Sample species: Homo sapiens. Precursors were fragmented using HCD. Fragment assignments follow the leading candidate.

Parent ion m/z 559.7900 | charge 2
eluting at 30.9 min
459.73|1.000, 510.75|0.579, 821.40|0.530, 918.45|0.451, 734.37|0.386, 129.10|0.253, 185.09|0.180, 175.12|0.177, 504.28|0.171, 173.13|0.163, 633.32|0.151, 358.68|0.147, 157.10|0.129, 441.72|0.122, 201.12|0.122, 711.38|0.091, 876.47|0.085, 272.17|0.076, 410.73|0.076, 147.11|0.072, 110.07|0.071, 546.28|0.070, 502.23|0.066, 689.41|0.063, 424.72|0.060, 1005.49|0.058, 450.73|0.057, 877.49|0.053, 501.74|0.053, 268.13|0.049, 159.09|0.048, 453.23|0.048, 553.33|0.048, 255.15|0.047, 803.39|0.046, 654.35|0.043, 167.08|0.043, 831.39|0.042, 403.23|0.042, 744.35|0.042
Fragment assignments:
* 175.12 = y1 +R
* 403.23 = y3 +LD
* 504.28 = y4 +T
* 633.32 = y5 +E
* 734.37 = y6 +T
* 821.40 = y7 +S
* 918.45 = y8 +P
* 459.73 = y8(2+)
* 1005.49 = y9 +S
* 201.12 = b2 +LS
* 358.68 = y6-H2O(2+)
* 803.39 = y7-H2O
* 450.73 = y8-H2O(2+)
* 173.13 = a2
* 157.10 = internal-SP-CO
* 167.08 = internal-SP-H2O
* 185.09 = internal-SP
Candidate: LSPSTETLDR, probability 0.99
Molecular formula: C46H79N13O19
Theoretical neutral mass: 1117.5615 Da
Matched intensity: 64%
Source protein: Alsin (ALS2, Q96Q42)
Location: 276-285
Taxon: Homo sapiens